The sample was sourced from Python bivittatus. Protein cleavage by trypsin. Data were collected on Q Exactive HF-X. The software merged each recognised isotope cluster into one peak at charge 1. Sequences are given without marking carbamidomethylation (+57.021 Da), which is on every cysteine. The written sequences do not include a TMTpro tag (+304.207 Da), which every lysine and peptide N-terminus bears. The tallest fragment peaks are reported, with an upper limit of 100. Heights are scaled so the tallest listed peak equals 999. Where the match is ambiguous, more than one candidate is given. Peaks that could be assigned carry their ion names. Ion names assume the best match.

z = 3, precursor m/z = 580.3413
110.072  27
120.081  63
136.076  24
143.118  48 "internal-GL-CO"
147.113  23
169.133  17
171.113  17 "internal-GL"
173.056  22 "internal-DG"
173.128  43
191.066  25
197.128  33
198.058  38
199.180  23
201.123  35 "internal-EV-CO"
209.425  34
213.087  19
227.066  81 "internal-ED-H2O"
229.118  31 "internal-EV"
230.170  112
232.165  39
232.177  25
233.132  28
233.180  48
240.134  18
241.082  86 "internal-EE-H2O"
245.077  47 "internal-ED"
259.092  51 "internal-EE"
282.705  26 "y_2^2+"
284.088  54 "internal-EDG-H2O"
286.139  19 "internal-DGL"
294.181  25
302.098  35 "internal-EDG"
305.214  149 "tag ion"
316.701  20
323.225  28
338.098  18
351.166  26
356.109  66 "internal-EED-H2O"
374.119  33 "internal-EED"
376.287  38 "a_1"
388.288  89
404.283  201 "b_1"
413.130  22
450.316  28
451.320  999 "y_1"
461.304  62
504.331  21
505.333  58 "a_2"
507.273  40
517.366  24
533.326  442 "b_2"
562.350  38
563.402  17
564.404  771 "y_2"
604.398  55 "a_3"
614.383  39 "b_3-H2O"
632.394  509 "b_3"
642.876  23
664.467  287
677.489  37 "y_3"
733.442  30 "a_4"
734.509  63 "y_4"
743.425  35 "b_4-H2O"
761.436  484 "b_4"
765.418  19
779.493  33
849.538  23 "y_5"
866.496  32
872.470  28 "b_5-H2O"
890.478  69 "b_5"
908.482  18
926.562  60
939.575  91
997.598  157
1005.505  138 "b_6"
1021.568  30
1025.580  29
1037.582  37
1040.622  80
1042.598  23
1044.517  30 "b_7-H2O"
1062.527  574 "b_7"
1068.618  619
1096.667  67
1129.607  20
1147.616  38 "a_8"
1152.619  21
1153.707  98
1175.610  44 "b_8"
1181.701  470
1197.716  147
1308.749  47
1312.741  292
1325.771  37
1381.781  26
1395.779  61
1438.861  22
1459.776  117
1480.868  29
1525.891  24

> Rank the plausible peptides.
* VEVEEDGLLK | 0.99